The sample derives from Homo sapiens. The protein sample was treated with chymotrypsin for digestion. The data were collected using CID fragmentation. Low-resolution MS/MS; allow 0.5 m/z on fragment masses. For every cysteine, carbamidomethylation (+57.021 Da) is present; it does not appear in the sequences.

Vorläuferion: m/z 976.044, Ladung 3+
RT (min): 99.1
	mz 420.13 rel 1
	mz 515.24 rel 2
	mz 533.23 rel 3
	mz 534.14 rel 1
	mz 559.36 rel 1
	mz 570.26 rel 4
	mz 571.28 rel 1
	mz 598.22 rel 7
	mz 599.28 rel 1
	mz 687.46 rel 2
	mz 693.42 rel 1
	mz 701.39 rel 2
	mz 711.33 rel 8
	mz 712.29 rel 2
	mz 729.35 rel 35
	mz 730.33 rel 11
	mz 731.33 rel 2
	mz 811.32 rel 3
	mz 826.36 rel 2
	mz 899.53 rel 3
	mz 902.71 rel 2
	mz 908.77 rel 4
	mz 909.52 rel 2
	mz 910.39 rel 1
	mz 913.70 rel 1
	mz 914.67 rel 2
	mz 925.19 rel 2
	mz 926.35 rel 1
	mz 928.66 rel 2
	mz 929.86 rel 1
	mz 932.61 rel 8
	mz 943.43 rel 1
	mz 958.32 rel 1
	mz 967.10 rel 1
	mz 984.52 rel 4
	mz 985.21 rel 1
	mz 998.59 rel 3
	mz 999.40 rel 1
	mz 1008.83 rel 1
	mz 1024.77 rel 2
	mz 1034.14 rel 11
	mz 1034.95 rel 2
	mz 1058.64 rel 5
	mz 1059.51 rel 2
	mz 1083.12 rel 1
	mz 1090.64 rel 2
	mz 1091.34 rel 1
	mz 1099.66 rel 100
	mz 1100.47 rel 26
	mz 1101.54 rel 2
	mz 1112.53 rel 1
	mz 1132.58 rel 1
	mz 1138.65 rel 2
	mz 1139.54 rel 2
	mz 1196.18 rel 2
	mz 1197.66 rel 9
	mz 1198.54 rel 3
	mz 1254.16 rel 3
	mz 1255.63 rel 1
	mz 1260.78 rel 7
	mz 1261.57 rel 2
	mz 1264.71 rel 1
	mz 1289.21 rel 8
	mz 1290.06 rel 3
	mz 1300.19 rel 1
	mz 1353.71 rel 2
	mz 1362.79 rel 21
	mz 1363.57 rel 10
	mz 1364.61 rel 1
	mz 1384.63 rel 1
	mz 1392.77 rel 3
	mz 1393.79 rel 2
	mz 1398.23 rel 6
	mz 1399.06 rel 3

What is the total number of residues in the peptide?
27 residues.

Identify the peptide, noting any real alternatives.
SCGDLPVPGGCGSECHEGCVCDEGFAL 0.99

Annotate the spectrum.
1099.66 y20++, 729.35 b7, 1362.79 b25++, 730.33 b7 M+1, 1197.66 y22++, 1289.21 b24++, 711.33 b7-H2O, 1260.78 b23++, 1398.23 b26++, 1058.64 b20++, 533.23 b5, 1254.16 y23++, 811.32 y7, 1138.65 b21++, 712.29 b7-H2O M+1, 1090.64 y20-H2O++, 534.14 b5 M+1

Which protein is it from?
IgGFc-binding protein (FCGBP, Q9Y6R7), residues 1152 to 1178.

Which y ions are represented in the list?
y7, y20, y22 and y23.

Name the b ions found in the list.
b5, b7, b20, b21, b23, b24, b25 and b26.